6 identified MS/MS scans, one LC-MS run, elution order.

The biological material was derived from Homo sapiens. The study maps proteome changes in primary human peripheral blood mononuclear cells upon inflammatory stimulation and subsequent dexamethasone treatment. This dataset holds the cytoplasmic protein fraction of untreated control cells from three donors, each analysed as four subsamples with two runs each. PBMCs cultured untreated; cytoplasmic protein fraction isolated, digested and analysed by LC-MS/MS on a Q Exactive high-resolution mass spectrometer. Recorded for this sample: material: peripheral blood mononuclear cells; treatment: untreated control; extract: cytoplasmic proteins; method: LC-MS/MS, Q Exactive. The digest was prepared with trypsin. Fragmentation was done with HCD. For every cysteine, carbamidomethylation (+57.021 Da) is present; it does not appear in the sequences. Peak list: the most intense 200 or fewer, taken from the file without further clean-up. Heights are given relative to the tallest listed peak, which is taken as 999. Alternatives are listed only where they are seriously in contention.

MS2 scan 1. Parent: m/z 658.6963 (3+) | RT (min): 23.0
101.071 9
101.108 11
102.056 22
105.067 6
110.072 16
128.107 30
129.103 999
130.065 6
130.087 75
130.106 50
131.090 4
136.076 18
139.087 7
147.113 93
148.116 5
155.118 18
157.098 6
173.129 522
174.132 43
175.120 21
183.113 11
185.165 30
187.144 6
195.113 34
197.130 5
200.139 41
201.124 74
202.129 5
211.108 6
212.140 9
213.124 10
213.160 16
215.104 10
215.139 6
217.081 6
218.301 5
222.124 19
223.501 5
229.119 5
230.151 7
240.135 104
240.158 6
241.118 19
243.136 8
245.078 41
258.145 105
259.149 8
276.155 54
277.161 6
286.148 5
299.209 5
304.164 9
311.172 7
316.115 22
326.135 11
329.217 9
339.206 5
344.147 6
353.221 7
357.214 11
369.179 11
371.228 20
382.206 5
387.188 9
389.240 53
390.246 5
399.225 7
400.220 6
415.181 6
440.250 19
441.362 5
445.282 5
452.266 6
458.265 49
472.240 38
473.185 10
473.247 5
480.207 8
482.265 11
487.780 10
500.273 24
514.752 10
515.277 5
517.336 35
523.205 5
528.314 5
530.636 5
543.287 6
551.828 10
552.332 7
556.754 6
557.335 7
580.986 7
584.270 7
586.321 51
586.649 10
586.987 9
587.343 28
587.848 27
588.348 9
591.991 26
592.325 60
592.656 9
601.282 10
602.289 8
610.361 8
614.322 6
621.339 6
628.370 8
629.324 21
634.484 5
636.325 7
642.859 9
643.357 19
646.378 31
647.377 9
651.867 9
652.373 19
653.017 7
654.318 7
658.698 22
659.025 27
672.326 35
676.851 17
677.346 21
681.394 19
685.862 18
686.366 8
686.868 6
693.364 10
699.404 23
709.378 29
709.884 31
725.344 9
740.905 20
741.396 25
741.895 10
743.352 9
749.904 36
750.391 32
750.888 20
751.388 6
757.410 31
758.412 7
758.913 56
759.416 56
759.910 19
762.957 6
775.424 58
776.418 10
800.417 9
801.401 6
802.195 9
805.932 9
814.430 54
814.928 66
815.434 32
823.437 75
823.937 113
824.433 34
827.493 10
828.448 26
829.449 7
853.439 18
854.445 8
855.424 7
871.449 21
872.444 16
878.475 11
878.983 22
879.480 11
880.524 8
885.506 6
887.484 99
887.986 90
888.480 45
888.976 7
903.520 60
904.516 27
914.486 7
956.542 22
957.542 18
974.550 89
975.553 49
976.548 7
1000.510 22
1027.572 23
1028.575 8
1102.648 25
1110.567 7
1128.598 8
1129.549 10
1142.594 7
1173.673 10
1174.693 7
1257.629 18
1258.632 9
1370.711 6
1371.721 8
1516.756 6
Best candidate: SIKEVDEAKAKEEKLEK
P(correct): 99%
Close rivals: none in contention
Theoretical neutral mass: 1973.0681 Da
Ions assigned:
y(1) +K	147.113
y(2) +E	276.155
y(3) +L	389.240
y(4) +K	517.336
y(5) +E	646.378
y(6) +E	775.424
y(7) +K	903.520
y(7)++	452.266
y(8) +A	974.550
y(8)++	487.780
y(9) +K	1102.648
y(9)++	551.828
y(10) +A	1173.673
y(10)++	587.343
y(11)++ +E	651.867
y(12)++ +D	709.378
y(13)++ +V	758.913
y(14)++ +E	823.437
y(15)++ +K	887.484
y(15)+++	591.991
b(2) +SI	201.124
b(3) +K	329.217
b(4) +E	458.265
b(5) +V	557.335
b(7) +DE	801.401
b(16)++	914.486
y(1)-H2O	129.103
y(1)-NH3	130.087
y(2)-H2O	258.145
y(3)-H2O	371.228
y(5)-H2O	628.370
y(6)-H2O	757.410
y(7)-H2O	885.506
y(8)-H2O	956.542
y(11)-H2O++	642.859
y(11)-NH3++	643.357
y(13)-H2O++	749.904
y(14)-H2O++	814.430
y(14)-NH3++	814.928
y(15)-H2O++	878.475
b(2)-H2O	183.113
b(4)-H2O	440.250
a(2)	173.129
prec-NH3+++	653.017
prec+++	658.698
internal AK	200.139
internal EV-H2O	211.108
internal VD	215.104
internal LE-CO	215.139
internal DE-CO	217.081
internal EV	229.119
internal LE	243.136
internal DE	245.078
internal DEA	316.115
internal EVD-H2O	326.135
internal KEV-H2O	339.206
internal EVD	344.147
internal KEV	357.214
internal KEE-H2O	369.179
internal KEE	387.188
internal EAKA	400.220
internal VDEA	415.181
internal KEVD	472.240
internal EVDE	473.185
internal EEKL	500.273
immonium K	101.108
immonium E	102.056
y(1)-H2O isotope	130.106
y(1)-NH3 isotope	131.090
y(1) isotope	148.116
a(2) isotope	174.132
b(2) isotope	202.129
y(2)-H2O isotope	259.149
y(2) isotope	277.161
y(3) isotope	390.246
internal KEVD isotope	473.247
y(9)++ isotope	552.332
y(10)++ isotope	587.848
y(10)++ 2nd isotope	588.348
y(5) isotope	647.377
y(12)++ isotope	709.884
y(6)-H2O isotope	758.412
y(13)++ isotope	759.416
y(14)-NH3++ isotope	815.434
y(14)++ isotope	823.937
y(14)++ 2nd isotope	824.433
y(15)++ isotope	887.986
y(15)++ 2nd isotope	888.480
y(15)++ 3rd isotope	888.976
y(7) isotope	904.516
y(8)-H2O isotope	957.542
y(8) isotope	975.553

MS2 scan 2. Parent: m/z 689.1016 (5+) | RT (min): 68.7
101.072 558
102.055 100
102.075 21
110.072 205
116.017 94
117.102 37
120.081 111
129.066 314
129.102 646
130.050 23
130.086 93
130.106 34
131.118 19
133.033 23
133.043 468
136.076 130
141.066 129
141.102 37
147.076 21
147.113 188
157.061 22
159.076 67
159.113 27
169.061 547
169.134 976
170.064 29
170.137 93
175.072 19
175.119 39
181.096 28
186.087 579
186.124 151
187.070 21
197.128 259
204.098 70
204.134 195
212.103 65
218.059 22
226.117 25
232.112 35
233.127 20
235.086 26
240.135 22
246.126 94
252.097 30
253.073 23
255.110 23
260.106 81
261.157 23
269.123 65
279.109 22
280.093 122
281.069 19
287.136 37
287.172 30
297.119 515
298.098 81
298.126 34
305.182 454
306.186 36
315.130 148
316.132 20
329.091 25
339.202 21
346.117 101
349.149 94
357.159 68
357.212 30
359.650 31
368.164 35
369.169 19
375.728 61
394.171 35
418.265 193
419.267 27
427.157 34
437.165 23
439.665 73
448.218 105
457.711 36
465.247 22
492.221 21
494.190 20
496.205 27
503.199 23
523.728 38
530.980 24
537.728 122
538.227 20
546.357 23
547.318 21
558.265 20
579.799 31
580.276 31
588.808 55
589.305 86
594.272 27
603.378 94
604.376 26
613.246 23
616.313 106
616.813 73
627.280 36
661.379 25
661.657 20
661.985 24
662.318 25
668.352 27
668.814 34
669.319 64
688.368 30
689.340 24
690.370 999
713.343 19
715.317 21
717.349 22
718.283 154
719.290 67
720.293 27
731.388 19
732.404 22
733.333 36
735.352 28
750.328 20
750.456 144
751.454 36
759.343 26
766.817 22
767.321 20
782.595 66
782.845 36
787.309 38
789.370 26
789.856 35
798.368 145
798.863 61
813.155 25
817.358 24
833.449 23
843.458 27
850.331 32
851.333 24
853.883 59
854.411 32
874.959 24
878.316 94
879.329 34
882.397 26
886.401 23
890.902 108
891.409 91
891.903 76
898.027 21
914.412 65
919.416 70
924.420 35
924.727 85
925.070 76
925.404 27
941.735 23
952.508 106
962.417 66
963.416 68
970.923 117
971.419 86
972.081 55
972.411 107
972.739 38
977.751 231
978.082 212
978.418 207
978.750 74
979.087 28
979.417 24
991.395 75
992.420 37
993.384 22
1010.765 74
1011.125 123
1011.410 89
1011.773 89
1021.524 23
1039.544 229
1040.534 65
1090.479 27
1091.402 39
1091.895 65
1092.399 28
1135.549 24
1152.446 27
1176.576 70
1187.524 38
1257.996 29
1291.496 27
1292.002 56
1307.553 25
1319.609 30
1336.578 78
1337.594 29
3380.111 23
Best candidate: EGQPVCSQRGECLCGQCVCHSSDFGKITGK
P(correct): 99%
Close rivals: none in contention
Theoretical neutral mass: 3440.4788 Da
Ions assigned:
y(1) +K	147.113
y(2) +G	204.134
y(3) +T	305.182
y(4) +I	418.265
y(5) +K	546.357
y(6) +G	603.378
y(7) +F	750.456
y(7)++	375.728
y(9) +SD	952.508
y(10) +S	1039.544
y(11)++ +H	588.808
y(12)++ +C	668.814
y(14)++ +CV	798.368
y(16)++ +GQ	890.902
y(16)+++	594.272
y(17)++ +C	970.923
y(24)+++	924.420
y(25)+++ +C	977.751
y(26)+++ +V	1010.765
b(2) +EG	187.070
b(3) +Q	315.130
b(23)+++	898.027
y(1)-H2O	129.102
y(1)-NH3	130.086
y(2)-H2O	186.124
y(3)-H2O	287.172
y(10)-H2O	1021.524
y(11)-H2O++	579.799
y(12)-NH3	1319.609
y(14)-H2O++	789.370
y(14)-NH3++	789.856
y(15)-NH3++	853.883
y(16)-NH3++	882.397
y(17)-NH3++	962.417
b(2)-H2O	169.061
b(3)-H2O	297.119
b(3)-NH3	298.098
b(4)-H2O	394.171
a(1)	102.055
a(2)	159.076
a(3)	287.136
internal CGQ	346.117
internal PVC	357.159
internal HSSD	427.157
internal SSDF	437.165
internal DFGK	448.218
internal RGEC	503.199
immonium Q	101.072
immonium H	110.072
immonium F	120.081
immonium C(cam)	133.043
immonium Q isotope	102.075
y(1)-H2O isotope	130.106
b(2)-H2O isotope	170.064
b(3)-H2O isotope	298.126
y(3) isotope	306.186
b(3) isotope	316.132
y(4) isotope	419.267
y(6) isotope	604.376
y(7) isotope	751.454
y(14)++ isotope	798.863
y(16)++ isotope	891.409
y(16)++ 2nd isotope	891.903
y(17)++ isotope	971.419
y(25)+++ isotope	978.082
y(25)+++ 2nd isotope	978.418
y(25)+++ 3rd isotope	978.750

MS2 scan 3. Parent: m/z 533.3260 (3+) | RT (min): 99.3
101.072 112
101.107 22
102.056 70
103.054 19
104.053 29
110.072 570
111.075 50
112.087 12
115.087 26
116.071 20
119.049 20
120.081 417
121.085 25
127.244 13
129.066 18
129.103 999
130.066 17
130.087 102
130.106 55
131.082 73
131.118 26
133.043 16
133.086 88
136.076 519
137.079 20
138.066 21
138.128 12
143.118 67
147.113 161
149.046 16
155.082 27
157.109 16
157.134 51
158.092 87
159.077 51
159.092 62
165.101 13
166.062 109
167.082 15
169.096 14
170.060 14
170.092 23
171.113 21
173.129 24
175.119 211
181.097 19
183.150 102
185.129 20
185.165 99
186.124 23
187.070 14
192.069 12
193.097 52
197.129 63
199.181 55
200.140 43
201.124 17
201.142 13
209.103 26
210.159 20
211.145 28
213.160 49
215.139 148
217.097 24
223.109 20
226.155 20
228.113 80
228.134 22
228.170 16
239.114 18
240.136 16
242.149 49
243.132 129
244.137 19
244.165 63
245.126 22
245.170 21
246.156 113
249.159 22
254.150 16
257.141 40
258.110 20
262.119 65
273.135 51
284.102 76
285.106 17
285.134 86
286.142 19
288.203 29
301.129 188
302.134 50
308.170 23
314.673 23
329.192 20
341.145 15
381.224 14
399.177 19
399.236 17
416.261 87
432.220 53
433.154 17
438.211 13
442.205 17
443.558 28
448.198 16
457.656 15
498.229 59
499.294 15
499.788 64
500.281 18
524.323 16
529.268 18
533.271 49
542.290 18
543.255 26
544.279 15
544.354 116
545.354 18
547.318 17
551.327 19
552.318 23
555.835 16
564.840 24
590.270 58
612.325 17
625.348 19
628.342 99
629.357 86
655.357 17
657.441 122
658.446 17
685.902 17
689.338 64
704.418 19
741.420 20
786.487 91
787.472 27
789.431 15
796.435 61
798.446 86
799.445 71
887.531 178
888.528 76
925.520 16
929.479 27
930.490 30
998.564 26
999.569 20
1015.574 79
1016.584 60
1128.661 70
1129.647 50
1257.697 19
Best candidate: KVLELQTELKQLR
P(correct): 99%
Close rivals: none in contention
Theoretical neutral mass: 1596.9563 Da
Ions assigned:
y(1) +R	175.119
y(2) +L	288.203
y(3) +Q	416.261
y(4) +K	544.354
y(5) +L	657.441
y(6) +E	786.487
y(7) +T	887.531
y(8) +Q	1015.574
y(9) +L	1128.661
y(9)++	564.840
y(10) +E	1257.697
y(10)++	629.357
y(11)++ +L	685.902
b(2) +KV	228.170
y(1)-H2O	157.109
y(1)-NH3	158.092
y(3)-NH3	399.236
y(8)-NH3	998.564
y(8)-H2O++	499.294
y(8)-NH3++	499.788
y(9)-H2O++	555.835
b(2)-H2O	210.159
b(2)-NH3	211.145
a(1)	101.107
immonium Q	101.072
immonium E	102.056
immonium R-NH3	112.087
y(4) isotope	545.354
y(5) isotope	658.446
y(7) isotope	888.528
y(8)-NH3 isotope	999.569
y(8) isotope	1016.584

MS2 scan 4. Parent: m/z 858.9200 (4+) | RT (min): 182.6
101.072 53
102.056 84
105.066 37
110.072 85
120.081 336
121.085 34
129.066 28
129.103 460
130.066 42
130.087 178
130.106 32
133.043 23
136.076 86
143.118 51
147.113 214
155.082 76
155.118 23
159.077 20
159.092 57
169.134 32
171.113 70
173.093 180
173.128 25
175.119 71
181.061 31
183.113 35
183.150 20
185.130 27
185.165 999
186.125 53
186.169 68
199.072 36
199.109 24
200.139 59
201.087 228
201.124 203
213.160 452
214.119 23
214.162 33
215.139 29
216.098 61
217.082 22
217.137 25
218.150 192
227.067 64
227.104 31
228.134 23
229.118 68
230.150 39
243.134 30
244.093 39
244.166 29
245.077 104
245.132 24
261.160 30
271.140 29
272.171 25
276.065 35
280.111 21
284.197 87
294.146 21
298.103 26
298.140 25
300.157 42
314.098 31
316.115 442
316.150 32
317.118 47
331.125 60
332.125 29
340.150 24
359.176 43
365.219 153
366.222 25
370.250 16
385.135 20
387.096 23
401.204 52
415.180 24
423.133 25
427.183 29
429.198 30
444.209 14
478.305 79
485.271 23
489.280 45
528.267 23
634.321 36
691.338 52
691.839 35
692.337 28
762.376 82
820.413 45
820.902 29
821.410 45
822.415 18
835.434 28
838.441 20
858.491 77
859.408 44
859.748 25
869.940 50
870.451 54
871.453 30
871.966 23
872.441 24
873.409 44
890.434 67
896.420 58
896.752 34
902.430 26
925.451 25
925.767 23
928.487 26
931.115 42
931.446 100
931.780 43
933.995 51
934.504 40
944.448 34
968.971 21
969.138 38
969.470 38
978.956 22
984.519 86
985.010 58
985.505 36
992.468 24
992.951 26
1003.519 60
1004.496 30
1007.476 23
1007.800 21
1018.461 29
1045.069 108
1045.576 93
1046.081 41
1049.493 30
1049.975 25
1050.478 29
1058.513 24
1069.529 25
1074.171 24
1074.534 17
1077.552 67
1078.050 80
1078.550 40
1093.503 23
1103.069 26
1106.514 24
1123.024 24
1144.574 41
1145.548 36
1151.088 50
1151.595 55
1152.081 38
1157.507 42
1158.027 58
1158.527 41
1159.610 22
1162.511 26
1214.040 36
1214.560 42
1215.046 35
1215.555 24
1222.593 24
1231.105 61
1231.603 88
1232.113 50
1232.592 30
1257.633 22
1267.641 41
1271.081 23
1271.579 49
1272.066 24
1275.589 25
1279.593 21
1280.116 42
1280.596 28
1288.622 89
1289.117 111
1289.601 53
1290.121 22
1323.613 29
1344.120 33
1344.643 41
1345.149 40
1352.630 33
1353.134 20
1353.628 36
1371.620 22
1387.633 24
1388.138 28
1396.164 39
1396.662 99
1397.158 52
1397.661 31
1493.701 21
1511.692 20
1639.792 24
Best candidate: LVAEDLSQDCFWTKVKEDRFENNELFAK at M+1
P(correct): 90%
Close rivals: none in contention
Theoretical neutral mass: 3430.6504 Da
Ions assigned:
y(1) +K	147.113
y(2) +A	218.150
y(3) +F	365.219
y(3)++	183.113
y(4) +L	478.305
y(7) +NNE	835.434
y(10) +RFE	1267.641
y(10)++	634.321
y(13) +KED	1639.792
y(13)++	820.413
y(14)++ +V	869.940
y(15)++ +K	933.995
y(16)++ +T	984.519
y(17)++ +W	1077.552
y(18)++ +F	1151.088
y(19)++ +C	1231.105
y(20)++ +D	1288.622
y(21)++ +Q	1352.630
y(22)++ +S	1396.164
y(22)+++	931.115
b(2) +LV	213.160
b(3) +A	284.197
b(5) +ED	528.267
y(1)-H2O	129.103
y(1)-NH3	130.087
y(2)-H2O	200.139
y(2)-NH3	201.124
y(12)-H2O	1493.701
y(19)-NH3++	1222.593
y(20)-NH3++	1280.116
y(21)-NH3++	1344.120
y(22)-NH3++	1387.633
b(8)-H2O	838.441
a(2)	185.165
internal VA-CO	143.118
internal VA	171.113
internal AE-CO	173.093
internal AE	201.087
internal EL-CO	215.139
internal SQ	216.098
internal ED-CO	217.082
internal ED-H2O	227.067
internal DL	229.118
internal TK	230.150
internal EL	243.134
internal QD	244.093
internal ED	245.077
internal LF	261.160
internal DC	276.065
internal AED-H2O	298.103
internal DLS-H2O	298.140
internal VAE	300.157
internal AED	316.115
internal DLS	316.150
internal SQD	331.125
internal DCF	423.133
internal AEDL	429.198
internal DLSQ	444.209
immonium Q	101.072
immonium E	102.056
immonium F	120.081
immonium C(cam)	133.043
immonium W	159.092
immonium F isotope	121.085
y(1)-H2O isotope	130.106
a(2) isotope	186.169
b(2) isotope	214.162
internal AED isotope	317.118
internal SQD isotope	332.125
y(3) isotope	366.222
y(22)+++ isotope	931.446
y(22)+++ 2nd isotope	931.780
y(15)++ isotope	934.504
y(17)++ isotope	1078.050
y(17)++ 2nd isotope	1078.550
y(18)++ isotope	1151.595
y(19)++ isotope	1231.603
y(19)++ 2nd isotope	1232.113
y(20)++ isotope	1289.117
y(21)++ isotope	1353.134
y(21)++ 2nd isotope	1353.628
y(22)-NH3++ isotope	1388.138
y(22)++ isotope	1396.662
y(22)++ 2nd isotope	1397.158
y(22)++ 3rd isotope	1397.661

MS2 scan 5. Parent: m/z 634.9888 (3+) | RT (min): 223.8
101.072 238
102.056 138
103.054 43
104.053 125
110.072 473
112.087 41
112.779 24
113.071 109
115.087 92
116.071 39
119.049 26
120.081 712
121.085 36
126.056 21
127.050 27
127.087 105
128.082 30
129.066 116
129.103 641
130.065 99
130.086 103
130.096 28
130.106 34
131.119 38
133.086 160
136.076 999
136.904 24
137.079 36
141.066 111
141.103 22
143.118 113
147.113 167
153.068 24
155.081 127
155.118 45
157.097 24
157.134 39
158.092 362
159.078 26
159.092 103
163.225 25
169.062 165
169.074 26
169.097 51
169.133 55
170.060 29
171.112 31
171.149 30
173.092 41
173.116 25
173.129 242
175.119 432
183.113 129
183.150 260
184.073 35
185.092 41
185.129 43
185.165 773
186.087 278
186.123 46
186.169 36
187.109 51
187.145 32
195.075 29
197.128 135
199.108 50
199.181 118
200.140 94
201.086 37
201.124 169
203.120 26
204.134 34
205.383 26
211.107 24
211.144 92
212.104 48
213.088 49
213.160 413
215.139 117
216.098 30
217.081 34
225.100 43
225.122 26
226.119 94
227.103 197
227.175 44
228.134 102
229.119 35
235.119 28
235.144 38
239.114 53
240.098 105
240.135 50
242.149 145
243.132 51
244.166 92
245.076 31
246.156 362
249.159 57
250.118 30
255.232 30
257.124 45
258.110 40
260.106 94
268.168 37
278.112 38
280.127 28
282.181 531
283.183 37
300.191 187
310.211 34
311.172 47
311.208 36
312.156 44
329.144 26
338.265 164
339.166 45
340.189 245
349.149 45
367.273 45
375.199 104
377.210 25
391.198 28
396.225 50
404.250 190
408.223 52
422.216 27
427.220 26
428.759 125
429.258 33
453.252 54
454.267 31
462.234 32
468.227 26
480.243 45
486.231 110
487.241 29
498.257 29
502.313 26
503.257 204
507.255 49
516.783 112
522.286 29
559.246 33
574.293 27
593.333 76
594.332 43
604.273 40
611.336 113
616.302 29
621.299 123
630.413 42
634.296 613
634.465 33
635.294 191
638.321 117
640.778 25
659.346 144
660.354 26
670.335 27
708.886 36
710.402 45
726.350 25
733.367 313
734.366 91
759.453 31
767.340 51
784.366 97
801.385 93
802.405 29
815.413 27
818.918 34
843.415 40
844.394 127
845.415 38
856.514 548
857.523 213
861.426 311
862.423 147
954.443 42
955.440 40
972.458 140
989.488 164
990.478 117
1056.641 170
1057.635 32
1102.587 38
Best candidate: NAGPIANYLQQVMQEAR
P(correct): 99%
Close rivals: none in contention
Theoretical neutral mass: 1901.9418 Da
Ions assigned:
y(1) +R	175.119
y(2) +A	246.156
y(3) +E	375.199
y(4) +Q	503.257
y(6) +VM	733.367
y(7) +Q	861.426
y(8) +Q	989.488
b(2) +NA	186.087
b(7)	638.321
b(8) +Y	801.385
y(4)-NH3	486.231
y(7)-H2O	843.415
y(7)-NH3	844.394
y(7)-H2O++	422.216
y(8)-NH3	972.458
b(2)-NH3	169.062
b(3)-H2O	225.100
b(6)-NH3	507.255
b(7)-NH3	621.299
b(8)-NH3	784.366
a(2)	158.092
internal AGP	226.119
internal GPI	268.168
internal PIA	282.181
internal QEA	329.144
internal ANY	349.149
internal NYL	391.198
internal PIAN	396.225
internal IANY	462.234
immonium Q	101.072
immonium E	102.056
immonium M	104.053
immonium R-NH3	112.087
immonium Y	136.076
immonium Y isotope	137.079
internal PIA isotope	283.183
y(6) isotope	734.366
y(7) isotope	862.423

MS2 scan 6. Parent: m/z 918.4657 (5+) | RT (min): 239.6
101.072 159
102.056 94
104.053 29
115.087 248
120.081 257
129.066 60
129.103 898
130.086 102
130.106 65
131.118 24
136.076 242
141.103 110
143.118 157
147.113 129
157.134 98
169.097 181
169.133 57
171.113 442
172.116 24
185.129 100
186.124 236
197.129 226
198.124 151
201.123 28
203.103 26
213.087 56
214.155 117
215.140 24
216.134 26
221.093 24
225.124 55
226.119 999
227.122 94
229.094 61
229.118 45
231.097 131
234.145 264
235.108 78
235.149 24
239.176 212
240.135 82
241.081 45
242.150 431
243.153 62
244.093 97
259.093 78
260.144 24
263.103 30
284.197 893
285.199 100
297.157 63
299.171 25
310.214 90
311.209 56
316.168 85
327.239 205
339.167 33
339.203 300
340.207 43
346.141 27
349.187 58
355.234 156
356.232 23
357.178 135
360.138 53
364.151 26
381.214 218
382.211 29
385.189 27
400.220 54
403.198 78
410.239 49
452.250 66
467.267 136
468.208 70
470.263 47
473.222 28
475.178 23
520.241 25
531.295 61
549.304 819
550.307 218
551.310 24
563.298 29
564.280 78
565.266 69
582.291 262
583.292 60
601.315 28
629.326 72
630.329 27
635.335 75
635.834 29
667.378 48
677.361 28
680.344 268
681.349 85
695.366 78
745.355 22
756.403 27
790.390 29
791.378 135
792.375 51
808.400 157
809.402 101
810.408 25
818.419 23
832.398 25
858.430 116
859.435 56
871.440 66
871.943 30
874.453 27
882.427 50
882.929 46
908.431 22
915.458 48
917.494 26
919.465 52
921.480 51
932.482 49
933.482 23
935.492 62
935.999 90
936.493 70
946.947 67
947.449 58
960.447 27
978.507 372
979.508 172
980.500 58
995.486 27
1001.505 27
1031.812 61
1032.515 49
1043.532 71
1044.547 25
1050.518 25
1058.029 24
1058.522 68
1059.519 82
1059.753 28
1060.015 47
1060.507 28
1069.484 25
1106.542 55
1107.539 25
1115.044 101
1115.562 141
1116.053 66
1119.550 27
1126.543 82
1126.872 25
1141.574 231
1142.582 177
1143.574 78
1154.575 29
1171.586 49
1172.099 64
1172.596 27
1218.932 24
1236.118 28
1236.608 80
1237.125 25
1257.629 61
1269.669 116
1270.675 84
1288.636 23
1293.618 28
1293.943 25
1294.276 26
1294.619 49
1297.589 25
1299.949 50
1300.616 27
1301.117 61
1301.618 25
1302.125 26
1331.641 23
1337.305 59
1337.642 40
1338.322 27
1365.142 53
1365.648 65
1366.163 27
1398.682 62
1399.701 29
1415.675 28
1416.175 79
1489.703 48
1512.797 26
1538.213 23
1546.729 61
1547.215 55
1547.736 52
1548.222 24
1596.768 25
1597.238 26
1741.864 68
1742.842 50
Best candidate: LGLAPQIQDLYGKVDFTEEEINNMKTELEKYGIQMPAFSK
P(correct): 99%
Close rivals: none in contention
Theoretical neutral mass: 4587.2917 Da
Ions assigned:
y(1) +K	147.113
y(2) +S	234.145
y(3) +F	381.214
y(4) +A	452.250
y(5) +P	549.304
y(6) +M	680.344
y(7) +Q	808.400
y(8) +I	921.480
y(9) +G	978.507
y(10) +Y	1141.574
y(11)++ +K	635.335
y(12) +E	1398.682
y(13)++ +L	756.403
y(15) +TE	1741.864
y(15)++	871.440
y(16)++ +K	935.492
y(18)++ +NM	1058.029
y(19)++ +N	1115.044
y(20)++ +I	1171.586
y(21)++ +E	1236.118
y(22)++ +E	1300.616
y(23)++ +E	1365.142
y(24)++ +T	1415.675
y(26)++ +DF	1546.729
b(2) +LG	171.113
b(3) +L	284.197
b(4) +A	355.234
b(12)	1269.669
y(1)-H2O	129.103
y(1)-NH3	130.086
y(2)-H2O	216.134
y(5)-H2O	531.295
y(7)-H2O	790.390
y(7)-NH3	791.378
y(19)-NH3++	1106.542
y(26)-NH3++	1538.213
b(19)-H2O++	1050.518
b(20)-NH3++	1115.562
a(2)	143.118
a(4)	327.239
internal AP-CO	141.103
internal LA-CO	157.134
internal AP	169.097
internal LA	185.129
internal GK	186.124
internal PQ-CO	198.124
internal DL-CO	201.123
internal TE-CO	203.103
internal TE-H2O	213.087
internal QI-CO	214.155
internal YG	221.093
internal PQ	226.119
internal NN	229.094
internal DL	229.118
internal TE	231.097
internal FS	235.108
internal EE-H2O	241.081
internal QI	242.150
internal QD	244.093
internal EE	259.093
internal MK	260.144
internal DF	263.103
internal APQ	297.157
internal GIQ	299.171
internal PAF	316.168
internal PQI	339.203
internal DFT-H2O	346.141
internal YGK	349.187
internal IQD	357.178
internal TEE	360.138
internal DFT	364.151
internal GKVD	400.220
internal PAFS	403.198
internal LAPQ	410.239
internal IQDL	470.263
internal TELE	473.222
internal QDLY	520.241
internal PQIQD	582.291
internal PQIQDL	695.366
immonium Q	101.072
immonium E	102.056
immonium M	104.053
immonium F	120.081
immonium Y	136.076
y(1)-H2O isotope	130.106
b(2) isotope	172.116
internal PQ isotope	227.122
y(2) isotope	235.149
internal QI isotope	243.153
b(3) isotope	285.199
internal PQI isotope	340.207
y(5) isotope	550.307
y(5) 2nd isotope	551.310
internal PQIQD isotope	583.292
y(11)++ isotope	635.834
y(6) isotope	681.349
y(7)-NH3 isotope	792.375
y(7) isotope	809.402
y(7) 2nd isotope	810.408
y(15)++ isotope	871.943
y(16)++ isotope	935.999
y(16)++ 2nd isotope	936.493
y(9) isotope	979.508
y(10) isotope	1142.582
b(12) isotope	1270.675
y(22)++ isotope	1301.117
y(22)++ 2nd isotope	1301.618
y(22)++ 3rd isotope	1302.125
y(23)++ isotope	1365.648
y(24)++ isotope	1416.175